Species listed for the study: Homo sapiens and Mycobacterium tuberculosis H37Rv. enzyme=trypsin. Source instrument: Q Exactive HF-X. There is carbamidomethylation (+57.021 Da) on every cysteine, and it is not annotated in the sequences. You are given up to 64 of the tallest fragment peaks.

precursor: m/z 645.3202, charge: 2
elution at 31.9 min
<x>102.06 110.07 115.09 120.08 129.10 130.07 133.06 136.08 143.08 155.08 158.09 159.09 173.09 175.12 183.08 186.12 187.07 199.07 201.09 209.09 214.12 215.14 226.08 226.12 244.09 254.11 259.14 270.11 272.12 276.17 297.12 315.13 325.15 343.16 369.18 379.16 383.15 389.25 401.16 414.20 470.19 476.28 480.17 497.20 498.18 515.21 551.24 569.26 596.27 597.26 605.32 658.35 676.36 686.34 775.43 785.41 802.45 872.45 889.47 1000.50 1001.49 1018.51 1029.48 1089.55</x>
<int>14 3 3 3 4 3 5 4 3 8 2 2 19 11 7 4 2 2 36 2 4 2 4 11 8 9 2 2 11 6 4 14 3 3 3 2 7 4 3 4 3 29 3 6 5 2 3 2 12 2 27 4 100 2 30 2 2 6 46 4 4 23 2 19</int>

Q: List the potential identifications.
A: EAAENVAESLTR
Match confidence: 0.99

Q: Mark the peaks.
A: 175.12 y1, 276.17 y2, 389.25 y3, 476.28 y4, 605.32 y5, 676.36 y6, 775.43 y7, 889.47 y8, 1018.51 y9, 1089.55 y10, 201.09 b2, 272.12 b3, 401.16 b4, 515.21 b5, 158.09 y1-NH3, 259.14 y2-NH3, 658.35 y6-H2O, 872.45 y8-NH3, 1000.50 y9-H2O, 1001.49 y9-NH3, 183.08 b2-H2O, 254.11 b3-H2O, 383.15 b4-H2O, 497.20 b5-H2O, 498.18 b5-NH3, 596.27 b6-H2O, 597.26 b6-NH3, 102.06 a1, 173.09 a2, 115.09 int(AA-CO), 143.08 int(AA), 186.12 int(NV-CO), 214.12 int(NV), 215.14 int(LT), 226.08 int(EN-H2O), 244.09 int(EN), 297.12 int(AEN-H2O), 315.13 int(AEN), 325.15 int(ENV-H2O), 343.16 int(ENV), 414.20 int(AENV)

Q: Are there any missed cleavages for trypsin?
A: Count: 0.